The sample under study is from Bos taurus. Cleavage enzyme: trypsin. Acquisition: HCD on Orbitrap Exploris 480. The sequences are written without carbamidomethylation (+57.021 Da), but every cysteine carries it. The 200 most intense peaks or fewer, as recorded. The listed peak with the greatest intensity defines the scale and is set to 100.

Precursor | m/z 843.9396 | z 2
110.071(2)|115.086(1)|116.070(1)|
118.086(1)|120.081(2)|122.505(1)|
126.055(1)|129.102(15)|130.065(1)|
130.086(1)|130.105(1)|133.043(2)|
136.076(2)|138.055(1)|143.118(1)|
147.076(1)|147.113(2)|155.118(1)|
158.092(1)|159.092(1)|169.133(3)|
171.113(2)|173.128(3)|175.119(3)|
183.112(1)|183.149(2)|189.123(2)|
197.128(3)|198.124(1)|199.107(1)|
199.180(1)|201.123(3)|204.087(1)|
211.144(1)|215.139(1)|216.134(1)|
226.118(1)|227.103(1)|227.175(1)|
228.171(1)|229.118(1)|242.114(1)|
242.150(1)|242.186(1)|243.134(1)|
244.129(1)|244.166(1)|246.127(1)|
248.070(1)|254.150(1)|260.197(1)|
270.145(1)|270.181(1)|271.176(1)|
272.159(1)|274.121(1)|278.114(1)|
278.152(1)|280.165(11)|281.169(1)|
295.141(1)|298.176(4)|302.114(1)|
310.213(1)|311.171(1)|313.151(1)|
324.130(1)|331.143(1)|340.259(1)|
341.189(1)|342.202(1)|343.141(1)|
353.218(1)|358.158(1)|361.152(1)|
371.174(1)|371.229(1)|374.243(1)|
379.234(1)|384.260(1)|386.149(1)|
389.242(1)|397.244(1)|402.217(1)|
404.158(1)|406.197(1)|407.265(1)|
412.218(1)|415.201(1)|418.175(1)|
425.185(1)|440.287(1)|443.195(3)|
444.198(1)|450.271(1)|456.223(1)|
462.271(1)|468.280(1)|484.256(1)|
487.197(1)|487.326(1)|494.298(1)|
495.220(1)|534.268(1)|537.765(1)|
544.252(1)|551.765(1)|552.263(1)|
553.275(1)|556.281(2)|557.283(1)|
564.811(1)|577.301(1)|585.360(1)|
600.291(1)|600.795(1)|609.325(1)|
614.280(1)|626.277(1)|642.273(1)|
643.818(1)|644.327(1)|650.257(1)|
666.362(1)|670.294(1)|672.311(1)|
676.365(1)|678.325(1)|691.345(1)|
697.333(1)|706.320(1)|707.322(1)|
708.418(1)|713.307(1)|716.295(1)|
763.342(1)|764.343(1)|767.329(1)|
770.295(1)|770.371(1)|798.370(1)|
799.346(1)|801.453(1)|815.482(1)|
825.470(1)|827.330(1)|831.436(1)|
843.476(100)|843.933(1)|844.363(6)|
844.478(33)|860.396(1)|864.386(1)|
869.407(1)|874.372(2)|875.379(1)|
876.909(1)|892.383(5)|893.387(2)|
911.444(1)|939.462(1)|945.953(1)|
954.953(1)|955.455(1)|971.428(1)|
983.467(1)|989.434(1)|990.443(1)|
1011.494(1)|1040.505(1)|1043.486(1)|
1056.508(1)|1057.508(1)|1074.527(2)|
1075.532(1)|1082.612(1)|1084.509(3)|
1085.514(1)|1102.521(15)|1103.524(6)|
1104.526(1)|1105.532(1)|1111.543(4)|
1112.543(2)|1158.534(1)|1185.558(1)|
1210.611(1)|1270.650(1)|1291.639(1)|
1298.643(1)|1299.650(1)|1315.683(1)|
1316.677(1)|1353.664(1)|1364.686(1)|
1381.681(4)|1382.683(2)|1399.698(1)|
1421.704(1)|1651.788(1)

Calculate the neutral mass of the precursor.
1685.865 Da, the result of (m/z minus 1.00728) times 2.

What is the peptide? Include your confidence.
  EIYYHGEPIPVTVAV, 0.99

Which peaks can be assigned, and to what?
118.086 y1, 189.123 y2, 389.242 y4, 585.360 y6, 243.134 b2, 406.197 b3, 706.320 b5, 763.342 b6, 892.383 b7, 989.434 b8, 495.220 b8^2, 1102.521 b9, 551.765 b9^2, 600.291 b10^2, 1298.643 b11, 1399.698 b12, 171.113 y2-18, 270.181 y3-18, 371.229 y4-18, 874.372 b7-18, 971.428 b8-18, 1084.509 b9-18, 1381.681 b12-18, 691.345 b12-18^2, 215.139 a2, 678.325 a5, 864.386 a7, 1074.527 a9, 1270.650 a11, 254.150 internal TVA-18, 272.159 internal TVA, 280.165 internal PVT-18, 298.176 internal PVT, 310.213 internal IPV, 324.130 internal HGE, 397.244 internal PVTV, 407.265 internal PIPV, 468.280 internal PVTVA, 487.197 internal YHGE, 110.071 immonium H, 136.076 immonium Y, 281.169 internal PVT-18 iso1, 552.263 b9^2 iso1, 600.795 b10^2 iso1, 707.322 b5 iso1, 764.343 b6 iso1, 875.379 b7-18 iso1, 893.387 b7 iso1, 990.443 b8 iso1, 1075.532 a9 iso1, 1085.514 b9-18 iso1, 1103.524 b9 iso1, 1104.526 b9 iso2, 1105.532 b9 iso3, 1299.650 b11 iso1, 1382.683 b12-18 iso1

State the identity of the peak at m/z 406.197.
Assignment for m/z 406.197: b3, i.e. the first 3 residues (EIY), charge 1+.

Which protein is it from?
S-arrestin (SAG, P08168), residues 212 to 226.

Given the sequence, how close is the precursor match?
Calculated m/z 843.9405 implies an error of -1.1 ppm.

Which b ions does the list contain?
b2, b3, b5, b6, b7, b8, b9, b10, b11 and b12.